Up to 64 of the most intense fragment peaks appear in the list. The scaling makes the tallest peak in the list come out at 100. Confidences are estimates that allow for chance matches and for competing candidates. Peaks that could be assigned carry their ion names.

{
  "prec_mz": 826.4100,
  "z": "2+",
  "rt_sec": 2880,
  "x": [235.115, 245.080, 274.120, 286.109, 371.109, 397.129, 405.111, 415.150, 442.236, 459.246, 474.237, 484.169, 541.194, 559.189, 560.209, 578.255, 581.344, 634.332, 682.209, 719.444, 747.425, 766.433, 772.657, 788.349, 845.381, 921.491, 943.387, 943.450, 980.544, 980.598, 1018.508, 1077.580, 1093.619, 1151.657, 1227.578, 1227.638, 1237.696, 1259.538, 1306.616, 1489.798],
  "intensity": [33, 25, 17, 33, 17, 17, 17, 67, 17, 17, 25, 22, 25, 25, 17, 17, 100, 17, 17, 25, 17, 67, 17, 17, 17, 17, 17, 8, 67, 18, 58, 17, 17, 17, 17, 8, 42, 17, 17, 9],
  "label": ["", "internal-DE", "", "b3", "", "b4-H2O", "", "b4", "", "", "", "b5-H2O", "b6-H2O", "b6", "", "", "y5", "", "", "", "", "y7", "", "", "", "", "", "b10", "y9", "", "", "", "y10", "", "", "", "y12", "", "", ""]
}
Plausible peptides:
1. [+42.0106]-AGDESGITLGQPHLSK - fairly confident, 90%
Modifications: acetylation on the N-terminus; Theoretical neutral mass: 1650.8213 Da; Precursor error: -9.6 ppm; Intensity explained: 50%; Bond coverage: 7 of 15; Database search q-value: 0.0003; Observed mass: 1650.805 Da; Stretches of unproven order: A1-D3, S5-G6, T8-L9, P12-K16

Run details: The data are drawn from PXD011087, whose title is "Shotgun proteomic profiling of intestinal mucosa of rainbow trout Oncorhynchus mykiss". The specimen is from Oncorhynchus mykiss. The digesting enzyme was trypsin. The instrument used was TripleTOF 5600.